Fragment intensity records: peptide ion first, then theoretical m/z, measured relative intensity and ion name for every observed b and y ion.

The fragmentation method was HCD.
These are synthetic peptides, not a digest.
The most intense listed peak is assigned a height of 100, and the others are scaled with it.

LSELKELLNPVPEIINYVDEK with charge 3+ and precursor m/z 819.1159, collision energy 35
<pre>
147.113/10 "y1"
201.123/20 "b2"
276.155/7 "y2"
330.166/7 "b3"
391.182/11 "y3"
443.250/7 "b4"
463.781/4 "b8 2+"
490.251/8 "y4"
520.803/15 "b9 2+"
569.329/8 "b10 2+"
610.314/19 "y10 2+"
653.314/14 "y5"
700.388/10 "b6"
767.357/23 "y6"
813.472/23 "b7"
878.480/6 "y15 2+"
880.441/18 "y7"
926.556/22 "b8"
993.525/17 "y8"
1040.599/57 "b9"
1122.568/8 "y9"
1219.620/100 "y10"
</pre>

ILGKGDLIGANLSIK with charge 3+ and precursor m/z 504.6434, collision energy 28
<pre>
147.113/6 "y1"
227.175/8 "b2"
260.197/3 "y2"
287.682/2 "y5 2+"
292.674/2 "b6 2+"
323.200/1 "y6 2+"
347.229/6 "y3"
349.216/5 "b7 2+"
351.711/2 "y7 2+"
408.253/3 "y8 2+"
460.313/5 "y4"
574.356/14 "y5"
584.340/15 "b6"
614.867/3 "y12 2+"
643.377/35 "y13 2+"
645.393/9 "y6"
697.424/71 "b7"
699.919/27 "y14 2+"
702.414/100 "y7"
810.508/5 "b8"
815.499/7 "y8"
867.530/3 "b9"
928.583/2 "y9"
1100.631/3 "y11"
</pre>

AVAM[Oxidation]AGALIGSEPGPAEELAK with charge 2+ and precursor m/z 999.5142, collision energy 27
<pre>
147.113/4 "y1"
171.113/2 "b2"
218.150/6 "y2"
242.150/11 "b3"
331.234/6 "y3"
389.185/17 "b4"
460.222/16 "b5"
460.277/5 "y4"
517.244/13 "b6"
588.281/33 "b7"
701.365/50 "b8"
757.409/8 "y7"
814.430/29 "y8"
814.449/29 "b9"
871.471/7 "b10"
878.943/2 "y18 2+"
911.483/92 "y9"
914.461/3 "y19 2+"
958.503/5 "b11"
1040.526/11 "y10"
1087.545/4 "b12"
1127.558/19 "y11"
1184.579/100 "y12"
1184.598/100 "b13"
1297.663/47 "y13"
1410.747/26 "y14"
1481.785/8 "y15"
1538.806/14 "y16"
1609.843/8 "y17"
</pre>